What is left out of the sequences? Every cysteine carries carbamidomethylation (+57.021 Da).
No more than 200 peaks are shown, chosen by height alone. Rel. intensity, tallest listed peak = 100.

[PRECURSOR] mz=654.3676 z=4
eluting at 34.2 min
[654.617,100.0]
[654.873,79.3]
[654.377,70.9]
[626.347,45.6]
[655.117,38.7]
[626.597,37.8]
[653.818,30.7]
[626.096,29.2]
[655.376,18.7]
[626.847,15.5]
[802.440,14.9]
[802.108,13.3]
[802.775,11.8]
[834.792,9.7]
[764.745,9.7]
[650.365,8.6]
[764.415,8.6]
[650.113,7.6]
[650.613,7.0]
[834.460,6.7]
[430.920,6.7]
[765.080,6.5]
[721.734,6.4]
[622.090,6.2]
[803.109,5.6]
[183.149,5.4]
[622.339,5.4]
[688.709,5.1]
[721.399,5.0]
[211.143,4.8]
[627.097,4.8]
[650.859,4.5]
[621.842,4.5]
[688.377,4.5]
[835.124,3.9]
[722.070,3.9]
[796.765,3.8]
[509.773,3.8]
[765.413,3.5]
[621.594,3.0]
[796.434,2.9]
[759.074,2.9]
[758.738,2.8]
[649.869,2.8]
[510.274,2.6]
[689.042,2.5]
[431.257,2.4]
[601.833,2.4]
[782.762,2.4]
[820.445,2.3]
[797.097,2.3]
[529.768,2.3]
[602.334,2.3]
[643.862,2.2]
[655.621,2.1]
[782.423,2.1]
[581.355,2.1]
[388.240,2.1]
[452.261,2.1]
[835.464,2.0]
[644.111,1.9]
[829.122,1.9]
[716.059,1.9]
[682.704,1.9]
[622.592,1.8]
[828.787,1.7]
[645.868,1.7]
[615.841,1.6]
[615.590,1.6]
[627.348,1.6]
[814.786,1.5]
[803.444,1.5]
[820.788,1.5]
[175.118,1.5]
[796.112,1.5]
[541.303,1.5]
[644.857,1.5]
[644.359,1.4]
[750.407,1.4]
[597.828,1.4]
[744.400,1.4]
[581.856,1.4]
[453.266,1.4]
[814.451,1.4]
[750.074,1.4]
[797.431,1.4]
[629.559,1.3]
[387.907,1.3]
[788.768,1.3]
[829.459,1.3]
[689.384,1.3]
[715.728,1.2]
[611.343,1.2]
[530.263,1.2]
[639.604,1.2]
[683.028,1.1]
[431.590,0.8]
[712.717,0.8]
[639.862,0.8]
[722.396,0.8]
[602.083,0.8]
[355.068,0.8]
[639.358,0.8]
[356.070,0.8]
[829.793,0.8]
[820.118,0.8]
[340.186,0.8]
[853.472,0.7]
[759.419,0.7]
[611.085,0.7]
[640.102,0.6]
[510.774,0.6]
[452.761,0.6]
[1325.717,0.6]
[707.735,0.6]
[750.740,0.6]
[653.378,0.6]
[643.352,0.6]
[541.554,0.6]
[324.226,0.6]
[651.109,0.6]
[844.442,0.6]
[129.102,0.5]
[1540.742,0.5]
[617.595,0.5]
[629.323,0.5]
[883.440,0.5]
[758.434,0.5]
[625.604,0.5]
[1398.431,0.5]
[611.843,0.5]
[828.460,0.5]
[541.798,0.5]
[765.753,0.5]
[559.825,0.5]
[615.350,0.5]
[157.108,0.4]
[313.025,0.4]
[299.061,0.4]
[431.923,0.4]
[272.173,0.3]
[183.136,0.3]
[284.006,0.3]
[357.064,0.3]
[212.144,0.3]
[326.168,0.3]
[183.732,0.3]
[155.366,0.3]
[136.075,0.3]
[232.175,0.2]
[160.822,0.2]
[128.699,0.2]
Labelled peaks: 157.11: y1-18, 175.12: y1, 183.15: a2, 211.14: b2, 212.14: b2 isotope, 272.17: y2, 324.23: b3, 326.17: int EPV, 340.19: int PLE, 387.91: y9^3, 430.92: y10^3, 431.26: y10^3 isotope, 431.59: y10^3 2nd isotope, 431.92: y10^3 3rd isotope, 581.36: y9^2, 581.86: y9^2 isotope, 601.83: y20^4, 602.08: y20^4 isotope, 602.33: y20^4 2nd isotope, 626.10: y21^4, 626.35: y21^4 isotope, 626.60: y21^4 2nd isotope, 626.85: y21^4 3rd isotope, 649.87: precursor-18^4, 650.11: precursor-17^4, 650.37: precursor-17^4 isotope, 650.61: precursor-17^4 2nd isotope, 650.86: precursor-17^4 3rd isotope, 688.38: y17^3, 688.71: y17^3 isotope, 689.04: y17^3 2nd isotope, 721.40: y18^3, 721.73: y18^3 isotope, 722.07: y18^3 2nd isotope, 764.42: y19^3, 764.75: y19^3 isotope, 765.08: y19^3 2nd isotope, 765.41: y19^3 3rd isotope, 802.11: y20^3, 802.44: y20^3 isotope, 802.78: y20^3 2nd isotope, 803.11: y20^3 3rd isotope, 834.46: y21^3, 834.79: y21^3 isotope, 835.12: y21^3 2nd isotope, 835.46: y21^3 3rd isotope
Likeliest peptide: LPLEVTTRPSTEEPVRRPQRPR (probable)
Modified residues: none
Theoretical neutral mass: 2613.4463 Da
Matched intensity: 40%
Protein: ATPase MORC2 (MORC2, Q9Y6X9)

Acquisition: In terms of species, the sample is from Homo sapiens. The enzyme used for digestion was trypsin. Fragmentation type: HCD.